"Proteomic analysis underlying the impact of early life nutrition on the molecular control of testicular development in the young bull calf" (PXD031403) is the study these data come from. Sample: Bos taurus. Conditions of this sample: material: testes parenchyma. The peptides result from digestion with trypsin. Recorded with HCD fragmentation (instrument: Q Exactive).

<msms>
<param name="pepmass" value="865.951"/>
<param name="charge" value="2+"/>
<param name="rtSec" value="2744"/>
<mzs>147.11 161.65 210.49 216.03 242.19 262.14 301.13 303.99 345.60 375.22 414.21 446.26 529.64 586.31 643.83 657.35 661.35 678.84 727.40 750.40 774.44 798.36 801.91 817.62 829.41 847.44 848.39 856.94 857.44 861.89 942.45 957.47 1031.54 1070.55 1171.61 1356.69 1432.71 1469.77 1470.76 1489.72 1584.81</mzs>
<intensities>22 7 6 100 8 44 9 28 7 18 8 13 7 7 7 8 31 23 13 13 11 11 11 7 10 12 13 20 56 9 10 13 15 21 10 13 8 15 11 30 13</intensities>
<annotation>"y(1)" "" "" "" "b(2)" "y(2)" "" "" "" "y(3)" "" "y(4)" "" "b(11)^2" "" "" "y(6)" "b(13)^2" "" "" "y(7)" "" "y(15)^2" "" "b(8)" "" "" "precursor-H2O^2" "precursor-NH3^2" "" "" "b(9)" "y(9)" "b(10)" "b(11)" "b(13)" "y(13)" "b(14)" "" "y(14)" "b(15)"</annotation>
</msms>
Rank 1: KLGGSQEEQITNAIDK
Certainty: near certain
Other contenders: none in contention
PTMs: none; Bonds covered: 12 of 15; Protein's organism: Bos taurus; Precursor neutral mass: 1729.887 Da; Order not shown by the fragments: G4-E7